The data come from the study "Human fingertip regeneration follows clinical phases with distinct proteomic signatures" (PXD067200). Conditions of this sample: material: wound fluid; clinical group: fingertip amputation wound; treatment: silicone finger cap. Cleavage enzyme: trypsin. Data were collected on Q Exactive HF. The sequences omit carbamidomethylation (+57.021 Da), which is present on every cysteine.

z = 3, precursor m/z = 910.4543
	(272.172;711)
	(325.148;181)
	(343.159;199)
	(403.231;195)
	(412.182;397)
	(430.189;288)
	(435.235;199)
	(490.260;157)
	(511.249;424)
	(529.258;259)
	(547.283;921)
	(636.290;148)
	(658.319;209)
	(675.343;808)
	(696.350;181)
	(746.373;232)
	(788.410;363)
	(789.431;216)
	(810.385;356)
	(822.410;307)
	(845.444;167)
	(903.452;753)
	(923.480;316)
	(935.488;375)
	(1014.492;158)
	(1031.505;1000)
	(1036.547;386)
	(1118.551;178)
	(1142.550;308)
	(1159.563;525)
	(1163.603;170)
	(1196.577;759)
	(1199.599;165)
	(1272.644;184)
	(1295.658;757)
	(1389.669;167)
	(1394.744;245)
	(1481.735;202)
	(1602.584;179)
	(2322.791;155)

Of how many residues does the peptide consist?
Length: 23 residues.

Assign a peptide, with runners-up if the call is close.
1) GKDNFLFITYEELQQDLQGSVER (very strong)

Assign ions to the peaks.
1031.505,y9
547.283,y5
675.343,b6
903.452,y8
1159.563,y10
1036.547,b9
935.488,b8
1142.550,y10-NH3
822.410,b7
658.319,b6-NH3
403.231,y3
1272.644,y11
1199.599,b10
1014.492,y9-NH3
490.260,y4

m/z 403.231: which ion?
The peak at m/z 403.231 belongs to y3, i.e. the last 3 residues (VER), charge 1+.

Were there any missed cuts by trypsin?
The enzyme failed to cut after K2, giving a count of 1.